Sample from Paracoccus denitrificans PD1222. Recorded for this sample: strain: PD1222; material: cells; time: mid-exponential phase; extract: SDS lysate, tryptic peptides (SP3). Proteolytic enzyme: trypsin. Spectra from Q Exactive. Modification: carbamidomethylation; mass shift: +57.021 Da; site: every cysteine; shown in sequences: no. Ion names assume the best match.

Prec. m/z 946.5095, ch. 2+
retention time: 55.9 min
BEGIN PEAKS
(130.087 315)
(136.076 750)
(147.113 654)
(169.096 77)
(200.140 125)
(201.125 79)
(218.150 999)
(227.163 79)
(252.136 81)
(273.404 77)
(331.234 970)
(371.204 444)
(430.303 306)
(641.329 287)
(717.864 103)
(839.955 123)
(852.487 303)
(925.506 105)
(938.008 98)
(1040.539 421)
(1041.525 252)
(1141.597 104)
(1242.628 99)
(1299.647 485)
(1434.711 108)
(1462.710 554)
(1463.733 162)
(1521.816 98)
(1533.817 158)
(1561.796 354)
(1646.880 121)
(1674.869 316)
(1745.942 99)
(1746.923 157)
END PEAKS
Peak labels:
218.15 → y2
331.23 → y3
136.08 → Y immonium
147.11 → y1
1462.71 → b14
1299.65 → b13
371.20 → b3
1040.54 → b10
1561.80 → b15
1674.87 → b16
130.09 → y1-NH3
430.30 → y4
852.49 → y8
641.33 → b13-H2O++
200.14 → y2-H2O
1646.88 → a16
925.51 → b9
1141.60 → b11
1242.63 → b12
938.01 → prec-NH3++
1521.82 → y15
201.13 → y2-NH3
169.10 → internal PA
Shortlist:
  VDRPATITADTTGYVLAK (0.99)
Modifications: none
Precursor mass error: -0.3 ppm
Explained intensity: 85%
Bonds covered: 10 of 17
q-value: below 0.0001
From protein: Surface antigen (D15) (Pden_2679, A1B5H2)
Protein positions: 355-372
Organism: Paracoccus denitrificans
Order not fixed by the main ion series: V1-R3, P4-A9